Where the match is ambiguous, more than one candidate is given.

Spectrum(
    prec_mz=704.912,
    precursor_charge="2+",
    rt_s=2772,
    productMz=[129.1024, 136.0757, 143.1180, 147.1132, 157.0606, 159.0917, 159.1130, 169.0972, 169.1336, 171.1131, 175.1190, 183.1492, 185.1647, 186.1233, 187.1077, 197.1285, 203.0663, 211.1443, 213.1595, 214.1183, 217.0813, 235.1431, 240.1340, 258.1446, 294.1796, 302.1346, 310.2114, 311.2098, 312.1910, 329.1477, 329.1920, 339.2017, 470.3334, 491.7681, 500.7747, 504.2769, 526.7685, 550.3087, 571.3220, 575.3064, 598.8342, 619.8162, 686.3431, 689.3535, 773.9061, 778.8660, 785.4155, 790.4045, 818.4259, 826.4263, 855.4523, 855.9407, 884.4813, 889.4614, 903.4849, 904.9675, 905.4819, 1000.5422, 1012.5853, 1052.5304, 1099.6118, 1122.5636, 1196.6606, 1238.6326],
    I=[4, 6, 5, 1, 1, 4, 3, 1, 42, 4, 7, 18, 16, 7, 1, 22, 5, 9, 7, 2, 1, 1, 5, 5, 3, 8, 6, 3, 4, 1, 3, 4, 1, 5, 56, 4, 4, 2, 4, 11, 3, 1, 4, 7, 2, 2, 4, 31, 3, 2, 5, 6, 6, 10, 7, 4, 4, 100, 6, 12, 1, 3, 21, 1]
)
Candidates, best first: {"LVPVPITNATLDR": 0.99}
Molecular formula: C63H109N17O19; Monoisotopic mass: 1407.8086 Da; Intensity explained: 68%; Bonds covered: 8 of 12; Observed mass: 1407.809 Da; Residues whose order the peaks leave open: L1-V2, N8-A9, T10-D12
Assigned peaks:
m/z 1000.5422: y9
m/z 500.7747: y9++
m/z 169.1336: VP-CO internal
m/z 790.4045: y7
m/z 197.1285: VP internal
m/z 1196.6606: y11
m/z 183.1492: PI-CO internal
m/z 185.1647: a2
m/z 211.1443: PI internal
m/z 175.1190: y1
m/z 213.1595: b2
m/z 689.3535: y6
m/z 903.4849: y8
m/z 310.2114: b3
m/z 491.7681: y9-H2O++
m/z 312.1910: PIT internal
m/z 504.2769: y4
m/z 598.8342: y11++
m/z 294.1796: PVP internal
m/z 550.3087: y10++
m/z 1099.6118: y10
Likely co-fragmented peptide: GLSVYADKPETTK, charge 2, m/z 704.87; its peaks: y1 147.1132, b2 171.1131, b3 258.1446, y5 575.3064, y7 818.4259, y8 889.4614, y9 1052.5304, y11 1238.6326

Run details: In terms of species, the sample is from Homo sapiens. Peptide fragmentation: HCD.